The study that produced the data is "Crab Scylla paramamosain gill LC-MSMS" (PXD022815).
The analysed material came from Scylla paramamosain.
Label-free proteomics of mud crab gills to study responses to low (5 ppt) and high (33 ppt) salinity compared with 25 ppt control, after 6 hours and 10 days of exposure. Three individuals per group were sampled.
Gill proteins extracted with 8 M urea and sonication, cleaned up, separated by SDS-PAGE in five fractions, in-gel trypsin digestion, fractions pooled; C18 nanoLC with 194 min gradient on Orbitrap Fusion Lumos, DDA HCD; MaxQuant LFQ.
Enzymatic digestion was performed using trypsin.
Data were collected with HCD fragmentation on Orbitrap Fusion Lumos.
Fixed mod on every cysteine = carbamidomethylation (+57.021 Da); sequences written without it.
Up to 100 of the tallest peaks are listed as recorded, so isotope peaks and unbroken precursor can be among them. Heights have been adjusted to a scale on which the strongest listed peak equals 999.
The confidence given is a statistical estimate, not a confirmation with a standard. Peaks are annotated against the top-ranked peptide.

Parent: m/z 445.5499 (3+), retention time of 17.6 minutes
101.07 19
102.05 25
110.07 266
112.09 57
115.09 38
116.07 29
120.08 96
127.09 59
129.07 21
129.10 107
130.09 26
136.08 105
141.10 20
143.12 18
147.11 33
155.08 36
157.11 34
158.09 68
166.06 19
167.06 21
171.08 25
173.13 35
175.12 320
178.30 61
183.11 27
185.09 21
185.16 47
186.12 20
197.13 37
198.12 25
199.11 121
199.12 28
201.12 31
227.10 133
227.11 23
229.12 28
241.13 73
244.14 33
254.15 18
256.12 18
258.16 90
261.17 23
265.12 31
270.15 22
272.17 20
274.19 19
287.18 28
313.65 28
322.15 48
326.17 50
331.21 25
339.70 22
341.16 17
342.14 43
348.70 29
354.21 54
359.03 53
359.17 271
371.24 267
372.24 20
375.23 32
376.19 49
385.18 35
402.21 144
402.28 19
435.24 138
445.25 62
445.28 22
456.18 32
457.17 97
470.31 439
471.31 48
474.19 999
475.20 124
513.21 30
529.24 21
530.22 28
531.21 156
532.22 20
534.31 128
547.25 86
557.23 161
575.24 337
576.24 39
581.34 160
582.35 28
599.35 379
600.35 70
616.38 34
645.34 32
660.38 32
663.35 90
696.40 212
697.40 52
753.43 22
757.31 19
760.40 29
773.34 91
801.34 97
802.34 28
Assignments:
175.12 y1 +R
322.15 y2 +M[Oxidation]
435.24 y3 +L
534.31 y4 +V
663.35 y5 +E
760.40 y6 +P
244.14 b2 +RS
359.17 b3 +D
474.19 b4 +D
575.24 b5 +T
801.34 b7 +PE
157.11 y1-H2O
158.09 y1-NH3
258.16 y2-CH4SO
371.24 y3-CH4SO
470.31 y4-CH4SO
599.35 y5-CH4SO
645.34 y5-H2O
696.40 y6-CH4SO
227.11 b2-NH3
341.16 b3-H2O
342.14 b3-NH3
456.18 b4-H2O
457.17 b4-NH3
557.23 b5-H2O
547.25 a5
773.34 a7
326.17 int. PEV
102.05 Imm-E
112.09 Imm-R-NH3
372.24 y3-CH4SO M+1
471.31 y4-CH4SO M+1
475.20 b4 M+1
576.24 b5 M+1
600.35 y5-CH4SO M+1
697.40 y6-CH4SO M+1
802.34 b7 M+1
Best match: RSDDTPEVLM[Oxidation]R - 99%
Molecular formula: C53H91N17O21S; Precursor mass error: -1.3 ppm; Matched intensity: 63%; Bond coverage: 9 of 10; Protein: Adenylate kinase (O3P69_016617, A0AAW0SYH5); Location: 177-187; Organism: Scylla paramamosain; Measured neutral mass: 1333.628 Da